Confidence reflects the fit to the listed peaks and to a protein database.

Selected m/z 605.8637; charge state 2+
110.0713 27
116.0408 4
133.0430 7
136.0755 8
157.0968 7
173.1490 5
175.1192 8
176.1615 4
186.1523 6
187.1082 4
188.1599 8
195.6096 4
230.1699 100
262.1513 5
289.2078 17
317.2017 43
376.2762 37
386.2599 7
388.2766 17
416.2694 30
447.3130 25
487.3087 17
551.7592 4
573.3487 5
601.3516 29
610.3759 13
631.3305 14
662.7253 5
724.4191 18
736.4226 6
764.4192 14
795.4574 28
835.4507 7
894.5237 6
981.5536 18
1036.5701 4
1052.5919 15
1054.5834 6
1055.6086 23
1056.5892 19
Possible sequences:
- (tmt)-SVANYAK(tmt) | 99%
Molecular formula: C49[13C]8H93N11[15N]2O15; Mass error: +0.4 ppm; Intensity explained: 67%; Bond coverage: 6 of 6; Taxon: Homo sapiens; Observed mass: 1209.713 Da; Peptide ends: one end was not made by the enzyme; Residues whose order the peaks leave open: none
Annotation:
136.0755,imm Y
230.1699,cleaved tag
289.2078,a1
317.2017,b1
376.2762,y1
388.2766,a2
416.2694,b2
447.3130,y2
487.3087,b3
601.3516,b4
610.3759,y3
724.4191,y4
736.4226,a5
764.4192,b5
795.4574,y5
835.4507,b6
894.5237,y6

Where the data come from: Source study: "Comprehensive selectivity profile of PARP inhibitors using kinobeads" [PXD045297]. The sample was taken from Homo sapiens. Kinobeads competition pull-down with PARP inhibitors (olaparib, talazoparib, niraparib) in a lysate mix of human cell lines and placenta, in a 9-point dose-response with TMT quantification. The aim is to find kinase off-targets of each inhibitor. Lysate mix (HEK293, K-562, placenta, HepG2) incubated with kinobeads and inhibitor dose series (30 uM start, 5-fold dilution); TMT labelled, no offline fractionation, Orbitrap LC-MS/MS. Recorded for this sample: material: lysate mix of HEK293, K-562, HepG2 cells and placenta; method: kinobeads pull-down, TMT labelled. Peptides were generated by digestion with trypsin.